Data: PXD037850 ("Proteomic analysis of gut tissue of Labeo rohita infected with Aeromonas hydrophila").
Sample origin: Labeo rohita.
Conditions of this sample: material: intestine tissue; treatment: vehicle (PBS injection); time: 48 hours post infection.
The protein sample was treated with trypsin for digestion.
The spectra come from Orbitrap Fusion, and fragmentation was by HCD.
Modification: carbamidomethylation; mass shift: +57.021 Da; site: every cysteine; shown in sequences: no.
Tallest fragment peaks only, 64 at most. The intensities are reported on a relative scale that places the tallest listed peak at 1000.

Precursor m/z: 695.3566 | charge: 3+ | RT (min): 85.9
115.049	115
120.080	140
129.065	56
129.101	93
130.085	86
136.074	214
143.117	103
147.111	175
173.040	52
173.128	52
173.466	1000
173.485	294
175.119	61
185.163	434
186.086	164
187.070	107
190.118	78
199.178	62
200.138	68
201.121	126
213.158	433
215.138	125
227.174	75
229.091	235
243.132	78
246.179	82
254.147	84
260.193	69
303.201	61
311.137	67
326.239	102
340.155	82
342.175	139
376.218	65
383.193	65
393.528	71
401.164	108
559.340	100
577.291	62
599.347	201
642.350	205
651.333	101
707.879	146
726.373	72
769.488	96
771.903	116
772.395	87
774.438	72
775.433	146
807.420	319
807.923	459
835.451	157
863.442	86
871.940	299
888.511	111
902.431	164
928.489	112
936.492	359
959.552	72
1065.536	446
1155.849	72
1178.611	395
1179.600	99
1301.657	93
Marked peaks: 147.111 (y1) | 246.179 (y2) | 559.340 (y5) | 1301.657 (y12) | 651.333 (y12++) | 707.879 (y13++) | 771.903 (y14++) | 807.420 (y15++) | 871.940 (y16++) | 928.489 (y17++) | 115.049 (b1) | 229.091 (b2) | 342.175 (b3) | 129.101 (y1-H2O) | 130.085 (y1-NH3) | 401.164 (int AEAE) | 807.923 (y15++ isotope)
Rank 1: [Carbamyl]-ANLEAQIAEAEERGELAVK
Chance of being right: 0.80
Measured neutral mass: 2083.048 Da